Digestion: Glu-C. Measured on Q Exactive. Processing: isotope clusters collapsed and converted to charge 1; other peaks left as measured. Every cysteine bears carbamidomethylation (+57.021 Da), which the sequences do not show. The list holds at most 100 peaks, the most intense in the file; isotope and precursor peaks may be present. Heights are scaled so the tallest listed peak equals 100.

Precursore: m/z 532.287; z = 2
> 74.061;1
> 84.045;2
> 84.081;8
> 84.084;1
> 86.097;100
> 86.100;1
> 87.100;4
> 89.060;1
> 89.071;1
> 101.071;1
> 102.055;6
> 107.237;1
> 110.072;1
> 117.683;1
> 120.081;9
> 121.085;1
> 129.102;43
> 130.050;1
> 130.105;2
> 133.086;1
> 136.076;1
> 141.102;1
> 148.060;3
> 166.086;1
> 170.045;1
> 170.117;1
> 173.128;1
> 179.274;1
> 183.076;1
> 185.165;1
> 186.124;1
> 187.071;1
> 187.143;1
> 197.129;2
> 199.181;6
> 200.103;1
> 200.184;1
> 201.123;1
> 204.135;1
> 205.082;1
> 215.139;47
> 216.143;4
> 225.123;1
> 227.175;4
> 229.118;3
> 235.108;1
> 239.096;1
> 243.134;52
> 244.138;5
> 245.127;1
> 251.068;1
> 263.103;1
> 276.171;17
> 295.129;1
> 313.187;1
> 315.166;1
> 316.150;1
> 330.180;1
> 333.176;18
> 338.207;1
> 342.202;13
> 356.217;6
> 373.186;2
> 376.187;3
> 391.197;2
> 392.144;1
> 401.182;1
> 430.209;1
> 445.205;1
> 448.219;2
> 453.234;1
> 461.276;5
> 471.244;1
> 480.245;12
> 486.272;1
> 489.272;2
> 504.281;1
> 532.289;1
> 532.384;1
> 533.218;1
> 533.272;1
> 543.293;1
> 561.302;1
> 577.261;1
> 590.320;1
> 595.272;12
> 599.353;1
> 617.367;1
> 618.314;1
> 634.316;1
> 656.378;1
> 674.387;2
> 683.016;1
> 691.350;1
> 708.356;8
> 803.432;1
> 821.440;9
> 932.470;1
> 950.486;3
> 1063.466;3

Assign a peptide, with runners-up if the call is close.
IELLDFKGE
Posterior probability: 0.99

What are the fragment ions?
84.05 E-H2O immonium; 84.08 K-NH3 immonium; 86.10 L/I immonium; 87.10 L/I immonium iso1; 102.06 E immonium; 120.08 F immonium; 121.09 F immonium iso1; 130.05 y1-H2O+; 148.06 y1+; 186.12 int. KG; 187.07 y2-H2O+; 199.18 int. LL-CO; 200.18 int. LL-CO iso1; 201.12 int. LD-CO; 205.08 y2+; 215.14 a2+; 216.14 a2+ iso1; 225.12 b2-H2O+; 227.18 int. LL; 229.12 int. LD; 235.11 int. DF-CO; 243.13 b2+; 244.14 b2+ iso1; 263.10 int. DF; 276.17 int. FK; 315.17 y3-H2O+; 316.15 y3-NH3+; 333.18 y3+; 338.21 b3-H2O+; 342.20 int. LLD; 356.22 b3+; 376.19 int. LDF; 391.20 int. DFK; 448.22 int. DFKG; 471.24 int. ELLD; 480.25 y4+; 489.27 int. LLDF; 504.28 int. LDFK; 532.29 parent++; 577.26 y5-H2O+; 595.27 y5+; 708.36 y6+; 803.43 y7-H2O+; 821.44 y7+; 932.47 y8-H2O+; 950.49 y8+

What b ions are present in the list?
b2 and b3.

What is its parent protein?
Peptidyl-prolyl cis-trans isomerase FKBP5 (FKBP5, Q13451), residues 132 to 140.

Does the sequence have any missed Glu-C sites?
The sequence shows 1: after E2.